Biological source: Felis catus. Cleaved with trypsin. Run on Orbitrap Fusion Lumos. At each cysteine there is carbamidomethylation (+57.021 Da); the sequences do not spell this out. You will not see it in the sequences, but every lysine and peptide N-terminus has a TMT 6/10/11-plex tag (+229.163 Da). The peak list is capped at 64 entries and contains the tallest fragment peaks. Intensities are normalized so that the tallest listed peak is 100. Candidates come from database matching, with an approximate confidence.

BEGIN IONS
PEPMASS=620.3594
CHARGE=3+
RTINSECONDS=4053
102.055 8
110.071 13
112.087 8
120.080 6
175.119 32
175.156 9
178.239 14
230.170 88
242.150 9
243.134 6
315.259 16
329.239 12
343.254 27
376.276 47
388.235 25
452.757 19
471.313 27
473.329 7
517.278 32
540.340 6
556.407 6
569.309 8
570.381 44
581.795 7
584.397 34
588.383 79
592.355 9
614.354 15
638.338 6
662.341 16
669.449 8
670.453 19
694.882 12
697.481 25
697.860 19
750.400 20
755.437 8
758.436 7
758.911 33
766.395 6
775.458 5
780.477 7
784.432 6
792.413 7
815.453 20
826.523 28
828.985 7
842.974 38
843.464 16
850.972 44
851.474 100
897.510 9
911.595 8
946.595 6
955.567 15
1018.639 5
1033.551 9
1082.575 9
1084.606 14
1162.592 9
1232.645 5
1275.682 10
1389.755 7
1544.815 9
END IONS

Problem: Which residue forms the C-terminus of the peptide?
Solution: Arginine [R].

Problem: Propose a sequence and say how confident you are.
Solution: LQLLEEENKER (99%)

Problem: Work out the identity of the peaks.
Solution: 102.055 -> imm E; 112.087 -> imm R-NH3; 175.119 -> y1; 230.170 -> tag ion; 315.259 -> a1; 343.254 -> b1; 388.235 -> y4²⁺; 452.757 -> y5²⁺; 471.313 -> b2; 517.278 -> y6²⁺; 556.407 -> a3; 581.795 -> y7²⁺; 584.397 -> b3; 614.354 -> precursor-H2O³⁺; 638.338 -> y8²⁺; 694.882 -> y9²⁺; 697.481 -> b4; 750.400 -> y10-NH3²⁺; 758.436 -> y4-NH3; 758.911 -> y10²⁺; 775.458 -> y4; 826.523 -> b5; 842.974 -> b10²⁺; 955.567 -> b6; 1033.551 -> y6; 1084.606 -> b7; 1162.592 -> y7; 1275.682 -> y8

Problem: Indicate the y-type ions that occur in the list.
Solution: y1, y4, y5, y6, y7, y8, y9 and y10.